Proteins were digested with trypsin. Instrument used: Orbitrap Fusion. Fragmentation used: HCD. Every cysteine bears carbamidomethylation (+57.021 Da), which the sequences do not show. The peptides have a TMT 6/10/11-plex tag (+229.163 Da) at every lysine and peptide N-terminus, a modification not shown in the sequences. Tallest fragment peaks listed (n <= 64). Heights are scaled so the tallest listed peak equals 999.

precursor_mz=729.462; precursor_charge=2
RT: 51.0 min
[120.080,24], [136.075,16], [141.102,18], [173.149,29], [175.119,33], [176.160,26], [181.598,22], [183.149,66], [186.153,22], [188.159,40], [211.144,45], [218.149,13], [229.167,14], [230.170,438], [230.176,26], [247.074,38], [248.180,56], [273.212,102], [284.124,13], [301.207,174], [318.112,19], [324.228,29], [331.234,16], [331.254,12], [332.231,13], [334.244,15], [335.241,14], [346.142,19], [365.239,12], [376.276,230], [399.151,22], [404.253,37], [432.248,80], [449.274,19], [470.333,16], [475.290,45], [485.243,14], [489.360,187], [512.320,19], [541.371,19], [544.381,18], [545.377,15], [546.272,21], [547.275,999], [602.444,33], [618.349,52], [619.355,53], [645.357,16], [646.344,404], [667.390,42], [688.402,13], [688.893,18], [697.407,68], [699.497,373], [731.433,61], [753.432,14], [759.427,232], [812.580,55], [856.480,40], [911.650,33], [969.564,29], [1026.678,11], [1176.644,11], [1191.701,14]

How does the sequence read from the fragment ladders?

The precursor at m/z 729.462, charge 2+, has a neutral mass of 1456.909 Da.

y series, read from the C-terminus, beginning at water plus a proton (19.018):
y1 376.276: +357.258 = K(+229.16)
y2 489.360: +113.084 = L/I
y3 602.444: +113.084 = L/I
y4 699.497: +97.053 = P
y5 812.580: +113.083 = L/I
y6 911.650: +99.070 = V
y7 1026.678: +115.028 = D
MH+ - last y ion: 431.24 = a gap (could be A + M, or D + S, or T + T, after taking off the terminal +229.16, in either order)

The b ions, taken from the N-terminus, build up from a proton (1.007):
b1 301.207: +300.200 = A with the terminal +229.16
b2 432.248: +131.041 = M
b3 547.275: +115.027 = D
b4 646.344: +99.069 = V
b5 759.427: +113.083 = L/I
b6 856.480: +97.053 = P
b7 969.564: +113.084 = L/I
Remainder from the last b ion to MH+ minus water: 470.34 = a gap (could be K(+229.16) + L/I, in either order)

The sequence assigned to this spectrum is AMDVLPILK, and its computed mass is 1456.909 Da. Telling L from I takes more than these masses.

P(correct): 99%
Labelled peaks:
183.149	LP-CO internal
211.144	LP internal
230.170	intact tag
247.074	MD internal
273.212	a1
301.207	b1
324.228	LPI internal
346.142	MDV internal
376.276	y1
404.253	a2
432.248	b2
489.360	y2
547.275	b3
602.444	y3
618.349	a4
646.344	b4
699.497	y4
731.433	a5
759.427	b5
812.580	y5
856.480	b6
911.650	y6
969.564	b7
1026.678	y7